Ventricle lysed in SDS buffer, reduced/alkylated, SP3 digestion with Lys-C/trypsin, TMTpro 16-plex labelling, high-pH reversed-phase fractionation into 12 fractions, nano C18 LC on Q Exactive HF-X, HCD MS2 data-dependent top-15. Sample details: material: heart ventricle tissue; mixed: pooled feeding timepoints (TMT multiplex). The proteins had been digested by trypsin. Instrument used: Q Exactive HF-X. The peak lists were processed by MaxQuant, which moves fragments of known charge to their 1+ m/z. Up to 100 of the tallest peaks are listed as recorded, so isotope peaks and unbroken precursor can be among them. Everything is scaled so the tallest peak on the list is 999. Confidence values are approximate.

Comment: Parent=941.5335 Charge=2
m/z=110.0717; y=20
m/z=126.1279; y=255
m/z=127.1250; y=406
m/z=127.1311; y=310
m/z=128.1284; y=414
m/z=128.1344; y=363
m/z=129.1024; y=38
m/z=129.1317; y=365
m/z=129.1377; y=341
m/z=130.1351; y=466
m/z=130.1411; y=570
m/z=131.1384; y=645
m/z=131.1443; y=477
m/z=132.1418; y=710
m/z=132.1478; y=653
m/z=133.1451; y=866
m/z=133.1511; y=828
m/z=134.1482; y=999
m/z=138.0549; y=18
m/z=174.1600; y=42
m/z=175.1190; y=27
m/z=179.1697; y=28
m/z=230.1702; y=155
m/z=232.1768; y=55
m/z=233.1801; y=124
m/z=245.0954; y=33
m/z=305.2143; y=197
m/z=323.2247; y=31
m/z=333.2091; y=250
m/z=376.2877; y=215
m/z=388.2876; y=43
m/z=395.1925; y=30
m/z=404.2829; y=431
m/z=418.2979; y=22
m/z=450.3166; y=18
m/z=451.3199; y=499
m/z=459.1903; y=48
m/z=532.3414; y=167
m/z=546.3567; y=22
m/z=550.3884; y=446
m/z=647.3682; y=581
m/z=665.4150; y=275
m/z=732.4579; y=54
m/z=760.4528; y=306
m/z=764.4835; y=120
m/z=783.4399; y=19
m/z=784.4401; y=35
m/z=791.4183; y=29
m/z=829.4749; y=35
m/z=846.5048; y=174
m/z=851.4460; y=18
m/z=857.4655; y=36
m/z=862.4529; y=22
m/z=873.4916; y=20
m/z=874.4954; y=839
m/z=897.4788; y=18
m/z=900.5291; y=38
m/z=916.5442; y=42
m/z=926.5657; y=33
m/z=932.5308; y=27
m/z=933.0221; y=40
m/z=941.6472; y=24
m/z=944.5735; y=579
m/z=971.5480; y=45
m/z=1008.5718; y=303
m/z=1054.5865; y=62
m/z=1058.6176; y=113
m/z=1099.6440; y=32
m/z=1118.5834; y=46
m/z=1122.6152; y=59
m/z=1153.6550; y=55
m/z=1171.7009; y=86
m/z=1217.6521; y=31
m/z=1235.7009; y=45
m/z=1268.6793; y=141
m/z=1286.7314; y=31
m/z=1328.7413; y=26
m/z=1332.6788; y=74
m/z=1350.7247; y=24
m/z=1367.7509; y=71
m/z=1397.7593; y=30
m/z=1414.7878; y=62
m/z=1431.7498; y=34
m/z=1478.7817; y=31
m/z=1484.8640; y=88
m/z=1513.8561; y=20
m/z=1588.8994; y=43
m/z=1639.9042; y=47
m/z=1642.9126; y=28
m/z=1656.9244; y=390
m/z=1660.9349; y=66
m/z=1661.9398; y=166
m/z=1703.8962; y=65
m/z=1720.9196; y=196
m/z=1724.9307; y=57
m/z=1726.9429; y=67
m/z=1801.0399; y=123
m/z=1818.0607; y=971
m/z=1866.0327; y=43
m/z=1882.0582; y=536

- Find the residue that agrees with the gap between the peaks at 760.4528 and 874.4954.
  That is a gap of 114.0426, so it matches asparagine (N) (residue mass 114.0429).

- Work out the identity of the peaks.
  451.3199 (y1+), 550.3884 (y2+), 665.4150 (y3+), 764.4835 (y4+), 1008.5718 (y6+), 1122.6152 (y7+), 1235.7009 (y8+), 1350.7247 (y9+), 1478.7817 (y10+), 404.2829 (b1+), 532.3414 (b2+), 647.3682 (b3+), 760.4528 (b4+), 874.4954 (b5+), 971.5480 (b6+), 1118.5834 (b7+), 1217.6521 (b8+), 1332.6788 (b9+), 1431.7498 (b10+), 944.5735 (y6-CH4SO+), 1058.6176 (y7-CH4SO+), 1171.7009 (y8-CH4SO+), 1286.7314 (y9-CH4SO+), 1414.7878 (y10-CH4SO+), 857.4655 (b5-NH3+), 1054.5865 (b7-CH4SO+), 1153.6550 (b8-CH4SO+), 1268.6793 (b9-CH4SO+), 1367.7509 (b10-CH4SO+), 376.2877 (a1+), 732.4579 (a4+), 846.5048 (a5+), 932.5308 (parent-H2O++), 933.0221 (parent-NH3++), 1882.0582 (parent+), 245.0954 (int PM(+15.99)), 459.1903 (int PM(+15.99)VD), 305.2143 (tag ion), 126.1279 (reporter), 127.1250 (reporter), 127.1311 (reporter), 128.1284 (reporter), 128.1344 (reporter), 129.1317 (reporter), 129.1377 (reporter), 130.1351 (reporter), 130.1411 (reporter), 131.1384 (reporter), 131.1443 (reporter), 132.1418 (reporter), 132.1478 (reporter), 133.1451 (reporter), 133.1511 (reporter), 134.1482 (reporter)

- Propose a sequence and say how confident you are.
  (+304.21)-VQDLNPM(+15.99)VDVK(+304.21) (near certain)

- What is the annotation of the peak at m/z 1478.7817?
  The identity of the m/z 1478.7817 peak is y10+: the last 10 residues (QDLNPMVDVK), charge 1+.

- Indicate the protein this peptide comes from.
  SUMO-activating enzyme subunit 1 (SAE1, A0A9F2R2J5), residues 81 to 91.

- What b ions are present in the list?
  b1, b2, b3, b4, b5, b6, b7, b8, b9 and b10.

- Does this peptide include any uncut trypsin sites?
  Missed cleavages: none.